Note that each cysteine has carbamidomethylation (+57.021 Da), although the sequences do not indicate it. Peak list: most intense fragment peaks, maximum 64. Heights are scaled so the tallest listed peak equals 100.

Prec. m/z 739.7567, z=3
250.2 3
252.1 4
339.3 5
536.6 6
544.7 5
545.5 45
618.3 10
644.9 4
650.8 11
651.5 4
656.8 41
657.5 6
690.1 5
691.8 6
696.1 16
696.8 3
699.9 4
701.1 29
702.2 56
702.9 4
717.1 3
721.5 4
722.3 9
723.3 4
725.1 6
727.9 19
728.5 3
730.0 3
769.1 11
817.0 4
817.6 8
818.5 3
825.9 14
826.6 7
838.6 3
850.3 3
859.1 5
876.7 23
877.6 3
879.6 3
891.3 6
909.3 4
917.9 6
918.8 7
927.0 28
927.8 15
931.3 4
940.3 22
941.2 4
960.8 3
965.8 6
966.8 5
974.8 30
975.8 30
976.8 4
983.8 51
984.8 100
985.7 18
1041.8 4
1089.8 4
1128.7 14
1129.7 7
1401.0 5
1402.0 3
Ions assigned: 984.8 y18^2, 702.2 y19^3, 983.8 b18^2, 545.5 y10^2, 656.8 y18^3, 975.8 y18-18^2, 974.8 b18-18^2, 701.1 y13^2, 927.0 y17^2, 876.7 y16^2, 940.3 b17^2, 1128.7 b10, 825.9 y15^2, 769.1 y14^2, 817.6 b7, 1129.7 b10 iso1, 339.3 y3, 252.1 y2, 1089.8 y10, 818.5 b7 iso1, 250.2 b2
Peptide candidates:
#1 IK[+8.0142]DTTNK[+8.0142]PVDTSR[+10.0083]PTVVSPK[+8.0142] (90%)
PTMs: a heavy SILAC label on K2, a heavy SILAC label on K7, a heavy SILAC label on R13 and a heavy SILAC label on K20; Error: +0.7 ppm; Intensity explained: 67%; Cleavages seen: 10 of 19; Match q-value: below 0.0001

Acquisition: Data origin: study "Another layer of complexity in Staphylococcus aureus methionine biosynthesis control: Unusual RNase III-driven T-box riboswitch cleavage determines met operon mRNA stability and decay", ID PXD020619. This one is from Staphylococcus aureus subsp. aureus str. Newman. Digest: trypsin. The method of fragmentation was CID. MS2 resolution: low (0.5 m/z tolerance).